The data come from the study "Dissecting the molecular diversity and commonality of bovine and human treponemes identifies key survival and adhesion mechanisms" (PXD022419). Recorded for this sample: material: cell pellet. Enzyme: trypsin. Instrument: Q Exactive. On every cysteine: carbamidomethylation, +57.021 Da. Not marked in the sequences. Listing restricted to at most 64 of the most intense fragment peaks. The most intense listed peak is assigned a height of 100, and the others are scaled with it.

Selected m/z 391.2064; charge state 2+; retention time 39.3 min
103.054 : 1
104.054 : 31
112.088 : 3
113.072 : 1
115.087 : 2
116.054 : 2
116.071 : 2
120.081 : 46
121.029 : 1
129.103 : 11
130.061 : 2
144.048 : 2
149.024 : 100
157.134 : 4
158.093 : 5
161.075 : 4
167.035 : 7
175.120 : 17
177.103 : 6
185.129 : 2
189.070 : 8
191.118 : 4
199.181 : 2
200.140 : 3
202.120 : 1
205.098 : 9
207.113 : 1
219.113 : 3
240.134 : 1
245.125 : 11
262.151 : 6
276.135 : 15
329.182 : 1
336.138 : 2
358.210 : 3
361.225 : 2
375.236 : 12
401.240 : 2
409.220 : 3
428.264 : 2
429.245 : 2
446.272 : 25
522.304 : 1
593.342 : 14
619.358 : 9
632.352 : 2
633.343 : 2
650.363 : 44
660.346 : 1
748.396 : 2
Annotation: 175.120 y1, 262.151 y2, 375.236 y3, 446.272 y4, 593.342 y5, 650.363 y6, 189.070 b2, 336.138 b3, 158.093 y1-NH3, 245.125 y2-NH3, 358.210 y3-NH3, 428.264 y4-H2O, 429.245 y4-NH3, 632.352 y6-H2O, 633.343 y6-NH3, 161.075 a2, 157.134 int AI-CO, 177.103 int GF-CO, 185.129 int AI, 191.118 int FA-CO, 205.098 int GF, 219.113 int FA, 276.135 int GFA, 104.054 imm(M), 112.088 imm(R-NH3), 120.081 imm(F)
Sequence: MGFAISR
Posterior probability: 99%
Modifications: none | Chemical formula: C34H56N10O9S | Calculated monoisotopic mass: 780.3952 Da | Precursor mass error: +3.8 ppm | Intensity explained: 64% | Bonds covered: 6 of 6 | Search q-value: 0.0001 | Precursor neutral mass: 780.398 Da | Order not shown by the fragments: none
Probably mixed in: LIAKEPLSFR/3 at m/z 391.91, with 409.220 y3, 522.304 y4, 619.358 y5, 748.396 y6